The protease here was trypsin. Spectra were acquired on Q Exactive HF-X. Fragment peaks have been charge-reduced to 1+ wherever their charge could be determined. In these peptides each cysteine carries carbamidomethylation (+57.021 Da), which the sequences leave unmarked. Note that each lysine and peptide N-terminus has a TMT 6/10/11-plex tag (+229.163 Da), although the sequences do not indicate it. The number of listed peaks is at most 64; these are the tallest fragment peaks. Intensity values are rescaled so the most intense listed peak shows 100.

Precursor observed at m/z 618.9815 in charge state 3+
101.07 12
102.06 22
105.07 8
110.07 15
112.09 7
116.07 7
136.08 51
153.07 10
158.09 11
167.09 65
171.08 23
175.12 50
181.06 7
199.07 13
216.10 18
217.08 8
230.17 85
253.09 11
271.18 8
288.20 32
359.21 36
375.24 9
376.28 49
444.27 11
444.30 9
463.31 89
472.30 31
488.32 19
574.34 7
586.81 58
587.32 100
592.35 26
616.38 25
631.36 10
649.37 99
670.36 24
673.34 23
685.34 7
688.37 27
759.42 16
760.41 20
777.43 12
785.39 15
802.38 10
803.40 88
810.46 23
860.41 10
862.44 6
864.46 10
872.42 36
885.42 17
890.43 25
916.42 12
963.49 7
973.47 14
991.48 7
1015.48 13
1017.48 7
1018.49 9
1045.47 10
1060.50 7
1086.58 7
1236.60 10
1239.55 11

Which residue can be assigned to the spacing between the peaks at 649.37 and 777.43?
The match is glutamine (Q): gap 128.06, residue mass 128.06.

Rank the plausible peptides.
EIDTDSTSQGESK
Est. probability: 0.99

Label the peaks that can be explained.
649.37	y4
463.31	y2
803.40	b5
230.17	tag ion
376.28	y1
872.42	b6-H2O
359.21	b1
472.30	b2
688.37	b4
592.35	y3
890.43	b6
670.36	b4-H2O
102.06	imm E
760.41	y5-NH3
216.10	internal SQ
759.42	y5-H2O
785.39	b5-H2O
973.47	b7-H2O
199.07	internal DT-H2O
101.07	imm Q
777.43	y5
631.36	y4-H2O
864.46	y6
444.30	a2
217.08	internal DT
991.48	b7
963.49	a7
574.34	y3-H2O
1060.50	b8-H2O
862.44	a6

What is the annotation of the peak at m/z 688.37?
That's b4 at m/z 688.37, in other words the first 4 residues (EIDT), charge 1+.

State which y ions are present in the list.
y1, y2, y3, y4, y5 and y6.